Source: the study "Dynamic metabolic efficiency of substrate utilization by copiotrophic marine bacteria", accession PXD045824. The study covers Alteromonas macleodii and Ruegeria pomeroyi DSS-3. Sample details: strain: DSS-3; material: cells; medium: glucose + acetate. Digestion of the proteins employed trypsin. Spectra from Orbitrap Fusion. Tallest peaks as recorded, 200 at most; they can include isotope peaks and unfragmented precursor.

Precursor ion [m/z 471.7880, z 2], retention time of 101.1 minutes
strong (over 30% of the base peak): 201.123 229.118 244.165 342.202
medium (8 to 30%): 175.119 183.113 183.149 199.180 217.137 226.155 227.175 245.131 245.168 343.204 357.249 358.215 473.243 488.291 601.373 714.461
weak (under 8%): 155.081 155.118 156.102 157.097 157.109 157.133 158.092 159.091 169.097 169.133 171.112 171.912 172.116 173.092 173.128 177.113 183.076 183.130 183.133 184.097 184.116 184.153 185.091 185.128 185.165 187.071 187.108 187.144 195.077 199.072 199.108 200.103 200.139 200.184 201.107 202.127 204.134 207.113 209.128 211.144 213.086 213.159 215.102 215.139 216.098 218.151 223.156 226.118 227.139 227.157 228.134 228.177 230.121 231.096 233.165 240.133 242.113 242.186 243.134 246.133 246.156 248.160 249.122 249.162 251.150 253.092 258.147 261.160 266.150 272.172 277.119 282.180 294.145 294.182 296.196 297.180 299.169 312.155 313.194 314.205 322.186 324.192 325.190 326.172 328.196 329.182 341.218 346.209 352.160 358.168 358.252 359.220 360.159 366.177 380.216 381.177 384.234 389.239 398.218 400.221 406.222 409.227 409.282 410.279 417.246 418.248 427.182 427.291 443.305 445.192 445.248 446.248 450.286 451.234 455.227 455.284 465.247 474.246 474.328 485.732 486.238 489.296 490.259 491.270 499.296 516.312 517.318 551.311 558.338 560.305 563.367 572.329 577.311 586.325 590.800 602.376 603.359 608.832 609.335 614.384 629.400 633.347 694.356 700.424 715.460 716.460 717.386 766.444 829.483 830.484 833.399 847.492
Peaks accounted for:
m/z 244.165: y2 +PK
m/z 357.249: y3 +I
m/z 488.291: y4 +M
m/z 601.373: y5 +I
m/z 714.461: y6 +L
m/z 829.483: y7 +D
m/z 229.118: b2 +LD
m/z 342.202: b3 +L
m/z 455.284: b4 +I
m/z 586.325: b5 +M
m/z 226.155: y2-H2O
m/z 227.139: y2-NH3
m/z 324.192: b3-H2O
m/z 201.123: a2
m/z 314.205: a3
m/z 427.291: a4
m/z 183.149: int IP-CO
m/z 199.180: int LI-CO
m/z 211.144: int IP
m/z 217.137: int IM-CO
m/z 227.175: int LI
m/z 245.131: int IM
m/z 358.215: int LIM
m/z 473.243: int DLIM
m/z 184.153: int IP-CO 13C
m/z 200.184: int LI-CO 13C
m/z 202.127: a2 13C
m/z 227.157: y2-H2O 13C
m/z 228.177: int LI 13C
m/z 230.121: b2 13C
m/z 245.168: y2 13C
m/z 246.133: int IM 13C
m/z 343.204: b3 13C
m/z 358.252: y3 13C
m/z 359.220: int LIM 13C
m/z 474.246: int DLIM 13C
m/z 489.296: y4 13C
m/z 602.376: y5 13C
m/z 715.460: y6 13C
m/z 716.460: y6 13C2
m/z 830.484: y7 13C
Top hit: LDLIMIPK - high
Mods: none
Theoretical neutral mass: 941.5620 Da
Share of listed intensity explained: 70%
Bonds covered: 6 of 7
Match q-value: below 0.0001
Protein: Citrate lyase, putative (SPO1565, Q5LT49)
Taxon: Ruegeria pomeroyi
Probable co-eluting peptide: APIFEDKVVDHIVAQAK (4+), giving b2 169.097, y2 218.151, b3 282.180, y3 346.209, y4 417.246, y5 516.312, y6 629.400